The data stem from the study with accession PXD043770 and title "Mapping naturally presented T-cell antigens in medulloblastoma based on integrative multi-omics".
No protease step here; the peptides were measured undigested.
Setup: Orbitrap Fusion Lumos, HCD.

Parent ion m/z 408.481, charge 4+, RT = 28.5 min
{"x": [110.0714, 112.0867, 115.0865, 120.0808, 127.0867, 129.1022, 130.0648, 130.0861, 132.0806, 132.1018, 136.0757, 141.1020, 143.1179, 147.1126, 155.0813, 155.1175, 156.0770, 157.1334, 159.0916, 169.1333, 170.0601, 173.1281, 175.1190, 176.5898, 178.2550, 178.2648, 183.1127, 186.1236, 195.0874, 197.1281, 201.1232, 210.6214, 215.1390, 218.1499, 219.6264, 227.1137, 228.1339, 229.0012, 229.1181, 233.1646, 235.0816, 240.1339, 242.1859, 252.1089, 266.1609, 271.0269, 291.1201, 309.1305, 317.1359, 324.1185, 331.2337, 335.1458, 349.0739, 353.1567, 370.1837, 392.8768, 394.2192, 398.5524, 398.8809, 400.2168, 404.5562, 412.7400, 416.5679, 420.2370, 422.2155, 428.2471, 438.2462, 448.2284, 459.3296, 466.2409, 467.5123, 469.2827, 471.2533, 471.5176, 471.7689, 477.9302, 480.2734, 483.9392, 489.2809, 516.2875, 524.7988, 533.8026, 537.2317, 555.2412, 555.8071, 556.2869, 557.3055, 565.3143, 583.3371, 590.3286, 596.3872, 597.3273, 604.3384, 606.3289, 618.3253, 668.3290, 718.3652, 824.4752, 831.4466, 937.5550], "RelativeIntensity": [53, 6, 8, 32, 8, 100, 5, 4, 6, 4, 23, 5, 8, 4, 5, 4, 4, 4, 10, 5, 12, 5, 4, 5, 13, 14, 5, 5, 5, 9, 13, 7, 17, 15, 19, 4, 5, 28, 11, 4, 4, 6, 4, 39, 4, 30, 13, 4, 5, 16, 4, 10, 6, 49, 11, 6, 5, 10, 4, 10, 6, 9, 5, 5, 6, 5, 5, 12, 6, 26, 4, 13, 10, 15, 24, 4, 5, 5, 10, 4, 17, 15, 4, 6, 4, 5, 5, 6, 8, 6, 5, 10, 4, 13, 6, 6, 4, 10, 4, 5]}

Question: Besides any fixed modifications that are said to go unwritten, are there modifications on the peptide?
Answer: None.

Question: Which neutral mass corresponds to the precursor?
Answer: The calculation (m/z − 1.00728) × 4 returns 1629.895 Da.

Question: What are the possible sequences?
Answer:
* HNTIVEINNHKLKA, probability 0.99

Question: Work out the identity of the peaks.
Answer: {"110.0714": "H immonium", "201.1232": "y2-NH3", "218.1499": "y2", "235.0816": "b2-NH3", "252.1089": "b2", "331.2337": "y3", "335.1458": "b3-H2O", "353.1567": "b3", "412.7400": "y7^2", "428.2471": "int NTIV", "438.2462": "a4", "448.2284": "b4-H2O", "459.3296": "y4", "466.2409": "b4", "469.2827": "y8^2", "524.7988": "y9-H2O^2", "533.8026": "y9^2", "565.3143": "b5", "583.3371": "y10^2", "596.3872": "y5", "824.4752": "y7", "937.5550": "y8"}

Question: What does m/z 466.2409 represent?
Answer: Peak m/z 466.2409 -> b4: the first 4 residues (HNTI), charge 1+.

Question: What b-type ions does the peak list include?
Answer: b2, b3, b4 and b5.

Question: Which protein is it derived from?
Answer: Structural maintenance of chromosomes protein 4 (SMC4, Q9NTJ3), residues 888 to 901.

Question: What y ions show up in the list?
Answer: y2, y3, y4, y5, y7, y8, y9 and y10.